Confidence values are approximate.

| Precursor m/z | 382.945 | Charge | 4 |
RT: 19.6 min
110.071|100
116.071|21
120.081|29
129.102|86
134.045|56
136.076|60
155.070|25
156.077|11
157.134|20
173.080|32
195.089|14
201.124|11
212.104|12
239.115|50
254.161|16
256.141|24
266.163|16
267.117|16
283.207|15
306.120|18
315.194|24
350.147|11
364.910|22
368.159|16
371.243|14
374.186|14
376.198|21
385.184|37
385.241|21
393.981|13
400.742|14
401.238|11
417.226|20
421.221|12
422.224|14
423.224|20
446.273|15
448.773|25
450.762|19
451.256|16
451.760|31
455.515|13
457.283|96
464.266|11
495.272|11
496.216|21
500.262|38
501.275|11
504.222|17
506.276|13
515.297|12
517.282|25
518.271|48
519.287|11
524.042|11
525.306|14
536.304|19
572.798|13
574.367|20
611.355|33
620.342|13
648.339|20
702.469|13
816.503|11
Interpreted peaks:
134.045: y1+
611.355: y5+
451.760: y7++
517.282: y8++
239.115: b2+
368.159: b3+
496.216: b4+
572.798: y9-NH3++
350.147: b3-H2O+
110.071: imm H
136.076: imm Y
Sequence: HTEQMYKHKLVD
Conf.: 99%
Mods: none; Chemical formula: C67H105N19O20S; Calculated mass: 1527.7504 Da; Cleavages seen: 6 of 11; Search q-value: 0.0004; Order not fixed by the main ion series: H1-T2, Y6-K7, H8-V11

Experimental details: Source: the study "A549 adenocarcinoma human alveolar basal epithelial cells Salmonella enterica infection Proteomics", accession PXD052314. Species listed for the study: Escherichia coli and Homo sapiens. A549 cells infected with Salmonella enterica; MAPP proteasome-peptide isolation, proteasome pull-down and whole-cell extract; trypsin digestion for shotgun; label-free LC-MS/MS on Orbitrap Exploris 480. Recorded for this sample: strain: A549; material: cells. The analysis was done without digesting the sample with a protease. The spectra come from Orbitrap Exploris 480, and fragmentation was by HCD.